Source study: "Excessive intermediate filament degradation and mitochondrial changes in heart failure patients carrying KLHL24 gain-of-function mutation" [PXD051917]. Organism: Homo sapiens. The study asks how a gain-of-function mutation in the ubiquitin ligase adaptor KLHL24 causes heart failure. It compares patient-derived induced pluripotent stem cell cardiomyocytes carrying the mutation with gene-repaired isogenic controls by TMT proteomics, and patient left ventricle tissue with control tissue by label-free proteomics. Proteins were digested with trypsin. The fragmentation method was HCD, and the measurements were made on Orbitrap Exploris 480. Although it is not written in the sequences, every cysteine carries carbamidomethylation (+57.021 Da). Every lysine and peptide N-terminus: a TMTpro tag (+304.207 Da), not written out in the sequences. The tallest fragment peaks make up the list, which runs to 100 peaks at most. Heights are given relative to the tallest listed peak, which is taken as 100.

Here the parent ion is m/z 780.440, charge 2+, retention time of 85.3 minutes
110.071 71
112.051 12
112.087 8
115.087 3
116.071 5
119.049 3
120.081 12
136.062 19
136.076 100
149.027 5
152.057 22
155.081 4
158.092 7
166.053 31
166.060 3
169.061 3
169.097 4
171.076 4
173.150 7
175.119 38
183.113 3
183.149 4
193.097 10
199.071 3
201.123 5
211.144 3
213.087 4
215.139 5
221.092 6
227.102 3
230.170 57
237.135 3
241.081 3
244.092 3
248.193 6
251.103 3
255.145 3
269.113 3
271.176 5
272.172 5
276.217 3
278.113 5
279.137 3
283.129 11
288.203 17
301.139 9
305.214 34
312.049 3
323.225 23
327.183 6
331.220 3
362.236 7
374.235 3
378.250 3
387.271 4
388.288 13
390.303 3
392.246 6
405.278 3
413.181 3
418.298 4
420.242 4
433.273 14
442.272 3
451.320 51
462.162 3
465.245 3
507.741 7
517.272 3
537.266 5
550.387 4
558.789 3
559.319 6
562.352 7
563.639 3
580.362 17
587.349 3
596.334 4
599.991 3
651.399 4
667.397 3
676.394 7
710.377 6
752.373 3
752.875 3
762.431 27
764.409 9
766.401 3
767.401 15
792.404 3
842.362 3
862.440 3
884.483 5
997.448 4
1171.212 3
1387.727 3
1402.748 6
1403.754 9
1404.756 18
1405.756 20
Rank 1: GLSNPAEVEALR
Match confidence: 90%
Modifications: only the fixed ones | Elemental formula: C61[13C]7H115N17[15N]2O22 | Intensity explained: 14% | Bonds covered: 6 of 11 | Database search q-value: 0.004 | Protein: Retinoic acid receptor RXR-alpha (RXRA, P19793) | Location: 382-393 | Organism: Homo sapiens | Residues the ladder does not order: L2-S3, P5-E7, V8-A10
Assignments:
* 175.119 = y1
* 288.203 = y2
* 587.349 = y5
* 884.483 = y8
* 362.236 = b1
* 562.352 = b3
* 676.394 = b4
* 158.092 = y1-NH3
* 271.176 = y2-NH3
* 112.087 = imm(R-NH3)
* 305.214 = intact tag